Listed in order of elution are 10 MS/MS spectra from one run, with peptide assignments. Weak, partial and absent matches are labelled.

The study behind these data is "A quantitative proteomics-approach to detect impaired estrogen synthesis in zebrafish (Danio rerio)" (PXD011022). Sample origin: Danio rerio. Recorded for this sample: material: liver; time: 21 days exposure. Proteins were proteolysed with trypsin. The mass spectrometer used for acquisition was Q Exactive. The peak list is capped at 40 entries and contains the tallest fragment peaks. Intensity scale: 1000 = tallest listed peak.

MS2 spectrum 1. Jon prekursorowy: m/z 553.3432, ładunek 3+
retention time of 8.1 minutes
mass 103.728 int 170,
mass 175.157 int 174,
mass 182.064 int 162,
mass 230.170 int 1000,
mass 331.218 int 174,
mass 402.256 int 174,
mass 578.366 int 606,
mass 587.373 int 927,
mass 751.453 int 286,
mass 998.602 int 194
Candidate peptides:
1. (+229.16)-TATPGGK(+229.16)PNK(+229.16) [0.90]
Molecular formula: C65[13C]12H131N16[15N]3O20 | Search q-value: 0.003 | Order taken from the database: P4-K7, P8-K10
Peak labels: 230.170 cleaved tag | 331.218 b1 | 402.256 b2 | 578.366 y7++ | 587.373 y3

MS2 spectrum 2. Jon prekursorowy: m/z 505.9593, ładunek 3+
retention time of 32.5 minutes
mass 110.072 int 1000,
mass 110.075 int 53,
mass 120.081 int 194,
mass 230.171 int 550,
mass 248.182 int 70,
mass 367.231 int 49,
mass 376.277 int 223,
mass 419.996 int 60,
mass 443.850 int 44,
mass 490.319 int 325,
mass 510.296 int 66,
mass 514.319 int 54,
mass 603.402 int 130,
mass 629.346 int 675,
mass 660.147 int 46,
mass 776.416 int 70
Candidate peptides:
1. (+229.16)-LGNDFHINK(+229.16) [0.99]
Molecular formula: C63[13C]8H112N16[15N]2O18 | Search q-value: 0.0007 | Order taken from the database: L1-N3
Peak labels: 110.072 H immonium | 120.081 F immonium | 230.171 cleaved tag | 376.277 y1 | 490.319 y2 | 514.319 b3 | 603.402 y3 | 629.346 b4 | 776.416 b5

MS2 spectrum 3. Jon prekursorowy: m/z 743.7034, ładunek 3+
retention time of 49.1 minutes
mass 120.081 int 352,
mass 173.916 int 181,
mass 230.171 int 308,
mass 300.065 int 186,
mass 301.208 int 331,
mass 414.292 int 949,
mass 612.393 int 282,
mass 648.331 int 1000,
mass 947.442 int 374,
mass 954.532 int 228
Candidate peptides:
1. (+229.16)-AIPTC(+57.02)TVFYPSDGVSTER [0.90]
Molecular formula: C95[13C]4H154N23[15N]O32S | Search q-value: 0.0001 | Order taken from the database: P3-T4, C5-Y9, P10-D12, G13-R18
Peak labels: 120.081 F immonium | 230.171 cleaved tag | 301.208 b1 | 414.292 b2 | 612.393 b4 | 648.331 y6 | 947.442 y9 | 954.532 b7-H2O

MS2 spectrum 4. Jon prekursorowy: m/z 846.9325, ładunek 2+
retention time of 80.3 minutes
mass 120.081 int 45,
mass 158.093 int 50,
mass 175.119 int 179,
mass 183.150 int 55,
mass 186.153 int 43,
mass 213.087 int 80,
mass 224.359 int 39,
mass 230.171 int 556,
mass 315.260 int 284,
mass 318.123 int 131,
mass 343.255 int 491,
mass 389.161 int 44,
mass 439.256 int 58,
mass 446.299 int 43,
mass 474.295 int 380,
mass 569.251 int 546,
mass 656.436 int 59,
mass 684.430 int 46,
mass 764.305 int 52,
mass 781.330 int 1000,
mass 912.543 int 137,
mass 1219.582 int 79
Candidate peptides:
1. (+229.16)-LMPILDPDYAC(+57.02)R [0.99]
Molecular formula: C72[13C]4H122N17[15N]O21S2 | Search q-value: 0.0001 | Order taken from the database: P3-I4, L5-D6, P7-D8, Y9-C11
Peak labels: 158.093 y1-NH3 | 175.119 y1 | 213.087 int. DP | 230.171 cleaved tag | 315.260 a1 | 318.123 y2-NH3 | 343.255 b1 | 389.161 y3-NH3 | 439.256 int. PILD | 446.299 a2 | 474.295 b2 | 569.251 y4 | 656.436 a4 | 684.430 b4 | 764.305 y6-NH3 | 781.330 y6 | 912.543 b6 | 1219.582 y10

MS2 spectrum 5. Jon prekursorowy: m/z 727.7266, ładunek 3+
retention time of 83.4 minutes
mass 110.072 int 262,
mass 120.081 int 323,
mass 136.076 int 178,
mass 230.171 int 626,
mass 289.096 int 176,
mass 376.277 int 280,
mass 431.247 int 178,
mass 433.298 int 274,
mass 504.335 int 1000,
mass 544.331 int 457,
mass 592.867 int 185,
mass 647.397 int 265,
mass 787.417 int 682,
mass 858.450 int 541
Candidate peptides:
1. (+229.16)-GGSLQDALTFGC(+57.02)QIAGK(+229.16) [0.90]
Molecular formula: C89[13C]8H159N23[15N]2O29S | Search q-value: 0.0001 | Order taken from the database: G1-S3, Q5-D6, L8-I14
Peak labels: 120.081 F immonium | 230.171 cleaved tag | 289.096 int. C(+57.02)Q | 376.277 y1 | 431.247 b3 | 433.298 y2 | 504.335 y3 | 544.331 b4 | 787.417 b6 | 858.450 b7

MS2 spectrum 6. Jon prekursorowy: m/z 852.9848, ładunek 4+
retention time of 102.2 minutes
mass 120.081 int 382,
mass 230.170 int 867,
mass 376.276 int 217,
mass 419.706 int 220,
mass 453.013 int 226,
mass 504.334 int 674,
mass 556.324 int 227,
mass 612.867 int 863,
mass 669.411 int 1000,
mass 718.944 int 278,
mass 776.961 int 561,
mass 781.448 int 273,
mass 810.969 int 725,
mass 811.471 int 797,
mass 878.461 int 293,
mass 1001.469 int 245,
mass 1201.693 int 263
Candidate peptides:
1. (+229.16)-K(+229.16)HNC(+57.02)LLLVDSVASLGAAPLLMDQQK(+229.16) [0.90]
Molecular formula: C142[13C]12H261N36[15N]3O42S2 | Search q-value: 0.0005 | Order taken from the database: K1-L5, D9-L20, M21-Q23
Peak labels: 230.170 cleaved tag | 376.276 y1 | 504.334 y2 | 556.324 b5++ | 612.867 b6++ | 669.411 b7++ | 718.944 b8++ | 810.969 b10-H2O++ | 811.471 b10-H2O++ isotope | 878.461 y5

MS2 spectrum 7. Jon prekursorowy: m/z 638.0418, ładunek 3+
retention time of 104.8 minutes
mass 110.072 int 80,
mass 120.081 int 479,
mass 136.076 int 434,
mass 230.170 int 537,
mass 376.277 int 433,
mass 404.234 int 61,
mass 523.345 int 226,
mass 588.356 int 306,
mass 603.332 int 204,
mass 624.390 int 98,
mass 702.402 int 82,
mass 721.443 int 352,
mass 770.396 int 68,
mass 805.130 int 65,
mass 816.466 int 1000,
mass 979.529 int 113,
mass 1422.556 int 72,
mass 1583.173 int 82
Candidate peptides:
1. (+229.16)-SSLALDYLVPTFK(+229.16) [0.99]
Molecular formula: C85[13C]8H148N16[15N]2O24 | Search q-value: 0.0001 | Order taken from the database: S1-S2, L3-A4, L5-D6, L8-V9
Peak labels: 120.081 F immonium | 136.076 Y immonium | 230.170 cleaved tag | 376.277 y1 | 404.234 b2 | 523.345 y2 | 588.356 b4 | 624.390 y3 | 721.443 y4 | 816.466 b6 | 979.529 b7

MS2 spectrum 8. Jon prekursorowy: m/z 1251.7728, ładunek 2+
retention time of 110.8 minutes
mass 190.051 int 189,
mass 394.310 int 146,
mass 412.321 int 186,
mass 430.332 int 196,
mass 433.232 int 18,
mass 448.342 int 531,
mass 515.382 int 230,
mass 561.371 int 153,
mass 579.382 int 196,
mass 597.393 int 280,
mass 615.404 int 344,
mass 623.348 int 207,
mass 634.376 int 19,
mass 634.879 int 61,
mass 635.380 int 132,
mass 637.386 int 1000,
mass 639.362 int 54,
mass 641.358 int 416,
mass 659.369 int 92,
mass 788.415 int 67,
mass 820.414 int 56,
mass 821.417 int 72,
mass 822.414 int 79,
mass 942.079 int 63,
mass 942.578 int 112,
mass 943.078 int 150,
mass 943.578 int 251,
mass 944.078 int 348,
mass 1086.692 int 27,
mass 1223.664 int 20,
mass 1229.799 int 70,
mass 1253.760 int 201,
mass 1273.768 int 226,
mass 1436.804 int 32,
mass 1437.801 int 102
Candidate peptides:
1. (+229.16)-LVK(+229.16)AVPYPPTTRLTMK(+229.16) [0.60]
2. other [0.40]
Peak labels: 637.386 y9++ | 1229.799 b7 | 1273.768 y9 | 1436.804 y10

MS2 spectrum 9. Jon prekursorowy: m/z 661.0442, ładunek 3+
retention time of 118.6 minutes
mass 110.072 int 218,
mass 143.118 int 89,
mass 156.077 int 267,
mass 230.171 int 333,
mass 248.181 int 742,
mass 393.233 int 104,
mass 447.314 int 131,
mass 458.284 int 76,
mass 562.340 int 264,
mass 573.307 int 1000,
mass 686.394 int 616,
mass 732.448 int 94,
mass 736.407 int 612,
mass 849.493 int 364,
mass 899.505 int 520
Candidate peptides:
1. (+229.16)-YITEILESAGIDAK(+229.16) [0.90]
Molecular formula: C84[13C]8H151N17[15N]2O28 | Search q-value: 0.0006 | Order taken from the database: I2-E4, L6-A9, G10-I11, A13-K14
Peak labels: 230.171 cleaved tag | 393.233 b1 | 447.314 y2 | 562.340 y3 | 732.448 y5 | 736.407 b4 | 849.493 b5

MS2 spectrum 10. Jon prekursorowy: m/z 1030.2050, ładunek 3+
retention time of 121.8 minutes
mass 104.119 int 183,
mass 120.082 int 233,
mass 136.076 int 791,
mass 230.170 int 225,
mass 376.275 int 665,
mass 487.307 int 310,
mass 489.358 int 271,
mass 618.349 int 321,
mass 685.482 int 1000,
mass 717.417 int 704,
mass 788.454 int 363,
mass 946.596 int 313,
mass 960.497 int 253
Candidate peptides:
1. (+229.16)-TVGMVAGDEESYEVFADIFNPVIK(+229.16) [0.90]
Molecular formula: C135[13C]8H220N28[15N]2O43S | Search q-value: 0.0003 | Order taken from the database: T1-G3, G7-D8, E9-I18, F19-N20, P21-V22
Peak labels: 120.082 F immonium | 136.076 Y immonium | 230.170 cleaved tag | 376.275 y1 | 487.307 b3 | 489.358 y2 | 618.349 b4 | 685.482 y4 | 717.417 b5 | 788.454 b6 | 946.596 y6 | 960.497 b8